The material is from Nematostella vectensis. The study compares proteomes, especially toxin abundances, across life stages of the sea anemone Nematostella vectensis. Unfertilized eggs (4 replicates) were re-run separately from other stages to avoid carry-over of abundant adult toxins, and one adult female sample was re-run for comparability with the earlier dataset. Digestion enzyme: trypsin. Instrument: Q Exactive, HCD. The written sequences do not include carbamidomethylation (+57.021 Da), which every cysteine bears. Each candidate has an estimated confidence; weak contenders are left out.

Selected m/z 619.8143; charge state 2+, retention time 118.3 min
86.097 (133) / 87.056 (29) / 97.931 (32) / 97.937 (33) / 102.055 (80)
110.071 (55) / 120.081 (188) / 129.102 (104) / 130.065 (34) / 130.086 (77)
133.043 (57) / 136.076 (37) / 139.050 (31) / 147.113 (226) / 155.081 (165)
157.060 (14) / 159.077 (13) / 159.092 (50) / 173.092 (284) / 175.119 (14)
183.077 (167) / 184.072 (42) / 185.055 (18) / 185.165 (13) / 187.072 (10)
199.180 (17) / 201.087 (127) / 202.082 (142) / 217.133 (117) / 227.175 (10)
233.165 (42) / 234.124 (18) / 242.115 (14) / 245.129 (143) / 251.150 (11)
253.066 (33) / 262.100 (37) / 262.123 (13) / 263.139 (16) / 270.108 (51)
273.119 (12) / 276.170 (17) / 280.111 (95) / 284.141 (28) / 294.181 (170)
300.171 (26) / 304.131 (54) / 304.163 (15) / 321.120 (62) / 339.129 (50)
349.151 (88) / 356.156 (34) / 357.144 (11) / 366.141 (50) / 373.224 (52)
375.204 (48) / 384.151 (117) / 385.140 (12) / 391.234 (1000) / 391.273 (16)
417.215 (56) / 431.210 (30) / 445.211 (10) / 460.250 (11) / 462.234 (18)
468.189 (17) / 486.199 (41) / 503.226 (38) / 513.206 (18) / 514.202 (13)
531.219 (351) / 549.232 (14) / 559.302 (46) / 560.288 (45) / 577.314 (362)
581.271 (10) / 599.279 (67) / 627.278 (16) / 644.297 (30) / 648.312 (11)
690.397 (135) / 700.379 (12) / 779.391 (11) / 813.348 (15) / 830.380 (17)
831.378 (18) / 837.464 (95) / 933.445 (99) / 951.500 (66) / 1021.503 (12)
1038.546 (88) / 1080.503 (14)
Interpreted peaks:
147.113  y1 +K
294.181  y2 +F
391.234  y3 +P
577.314  y4 +W
690.397  y5 +L
837.464  y6 +F
1038.546  y8 +SN
201.087  b2 +EA
549.232  b5 +SNF
129.102  y1-18
130.086  y1-17
276.170  y2-18
373.224  y3-18
559.302  y4-18
560.288  y4-17
183.077  b2-18
270.108  b3-18
384.151  b4-18
385.140  b4-17
531.219  b5-18
644.297  b6-18
830.380  b7-18
102.055  a1
173.092  a2
159.077  internal AS
184.072  internal SN-18
202.082  internal SN
217.133  internal PF-28
245.129  internal PF
273.119  internal ASN
284.141  internal WP
300.171  internal LW
349.151  internal SNF
375.204  internal NFL
431.210  internal WPF
462.234  internal SNFL
86.097  imm L/I
87.056  imm N
120.081  imm F
159.092  imm W
831.378  b7-18+i
Putative peptide: EASNFLWPFK - 0.99
Modifications: none; Elemental formula: C61H83N13O15; Calculated monoisotopic mass: 1237.6132 Da; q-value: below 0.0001; Organism: Nematostella vectensis; Observed mass: 1237.614 Da